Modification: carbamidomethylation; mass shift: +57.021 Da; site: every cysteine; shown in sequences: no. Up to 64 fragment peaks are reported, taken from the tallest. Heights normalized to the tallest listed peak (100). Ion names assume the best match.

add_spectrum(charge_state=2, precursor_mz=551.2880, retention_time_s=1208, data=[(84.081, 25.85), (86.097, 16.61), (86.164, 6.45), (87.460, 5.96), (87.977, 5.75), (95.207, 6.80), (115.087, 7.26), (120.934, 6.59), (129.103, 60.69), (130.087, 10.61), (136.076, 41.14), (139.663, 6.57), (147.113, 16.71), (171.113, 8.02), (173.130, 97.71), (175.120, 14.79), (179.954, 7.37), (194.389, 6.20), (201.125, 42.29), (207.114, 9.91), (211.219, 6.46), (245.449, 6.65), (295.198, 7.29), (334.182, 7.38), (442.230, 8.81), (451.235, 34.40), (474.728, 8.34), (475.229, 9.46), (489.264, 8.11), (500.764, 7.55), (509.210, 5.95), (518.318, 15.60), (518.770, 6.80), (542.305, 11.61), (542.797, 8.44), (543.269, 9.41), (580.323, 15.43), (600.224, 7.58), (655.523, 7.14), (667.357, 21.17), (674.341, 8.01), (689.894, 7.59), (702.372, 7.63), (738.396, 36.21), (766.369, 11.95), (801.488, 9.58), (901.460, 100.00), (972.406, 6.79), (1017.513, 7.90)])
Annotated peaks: {"y1 +R": 175.12, "y4 +YNK": 580.32, "y5 +S": 667.36, "y5++": 334.18, "y6 +A": 738.40, "y7 +Y": 901.46, "y7++": 451.24, "y8++ +V": 500.76, "b2 +TV": 201.13, "y7-H2O++": 442.23, "a2": 173.13, "immonium K-NH3": 84.08, "immonium Y": 136.08}
Putative peptide: TVYASYNKR
P(correct): 99%
Competing matches: none
Error: -0.0 ppm | Intensity explained: 56% | Bond coverage: 6 of 8 | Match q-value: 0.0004 | Residues whose order the peaks leave open: Y6-K8

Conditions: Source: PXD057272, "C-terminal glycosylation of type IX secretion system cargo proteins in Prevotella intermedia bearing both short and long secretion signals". The specimen is from Prevotella intermedia ATCC 25611 = DSM 20706. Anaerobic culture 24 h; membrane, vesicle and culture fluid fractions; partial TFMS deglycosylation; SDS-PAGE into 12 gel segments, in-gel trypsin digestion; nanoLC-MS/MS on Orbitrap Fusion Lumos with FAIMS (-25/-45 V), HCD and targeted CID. Sample details: strain: ATCC 25611; medium: brain-heart infusion and tryptic soy broth with hemin, vitamin K and cysteine; time: 24 h growth. The protein sample was treated with trypsin for digestion. The measurements were made on Orbitrap Fusion Lumos.